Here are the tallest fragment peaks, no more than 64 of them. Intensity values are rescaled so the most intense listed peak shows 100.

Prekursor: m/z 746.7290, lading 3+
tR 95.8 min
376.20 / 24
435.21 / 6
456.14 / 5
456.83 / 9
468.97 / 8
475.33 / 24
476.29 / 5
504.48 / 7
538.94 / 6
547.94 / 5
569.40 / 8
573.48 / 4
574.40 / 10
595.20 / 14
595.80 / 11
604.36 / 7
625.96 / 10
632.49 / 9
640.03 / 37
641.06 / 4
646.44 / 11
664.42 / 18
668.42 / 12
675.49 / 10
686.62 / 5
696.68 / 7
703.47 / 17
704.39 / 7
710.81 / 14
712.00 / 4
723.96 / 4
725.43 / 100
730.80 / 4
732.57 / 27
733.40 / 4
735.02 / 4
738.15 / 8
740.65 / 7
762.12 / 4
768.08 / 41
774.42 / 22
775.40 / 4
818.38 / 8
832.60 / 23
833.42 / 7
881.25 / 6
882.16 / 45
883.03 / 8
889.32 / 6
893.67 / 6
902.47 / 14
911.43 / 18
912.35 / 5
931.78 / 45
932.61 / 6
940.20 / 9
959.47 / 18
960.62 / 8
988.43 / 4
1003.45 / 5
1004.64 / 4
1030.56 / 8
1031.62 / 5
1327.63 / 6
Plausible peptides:
1. [+229.1629]-GIVFQHPEIVAHMDLM[+15.9949]R [very high, 98%]
Mods: a TMT 6/10/11-plex tag on the N-terminus and oxidation on M16; Calculated monoisotopic mass: 2237.1652 Da; Cleavages seen: 9 of 16; Protein: Laminin subunit alpha-2 (LAMA2, P24043); Taxon: Homo sapiens; Observed mass: 2237.165 Da; Residues the ladder does not order: G1-F4, P7-E8, H12-D14, M16-R17
Ions assigned:
m/z 435.21: y3
m/z 569.40: b8^2
m/z 625.96: b9^2
m/z 640.03: b15^3
m/z 646.44: b4
m/z 664.42: y11^2
m/z 675.49: b10^2
m/z 710.81: b11^2
m/z 774.42: b5
m/z 775.40: b5 isotope
m/z 818.38: y6
m/z 889.32: y7
m/z 902.47: b14^2
m/z 911.43: b6
m/z 912.35: b6 isotope
m/z 959.47: b15^2
m/z 988.43: y8
m/z 1327.63: y11

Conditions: The specimen is from Homo sapiens. Digestion protease: trypsin. The measurements used Orbitrap Fusion as the mass spectrometer and CID for fragmentation. The fragment scans are low resolution (about ±0.5 m/z).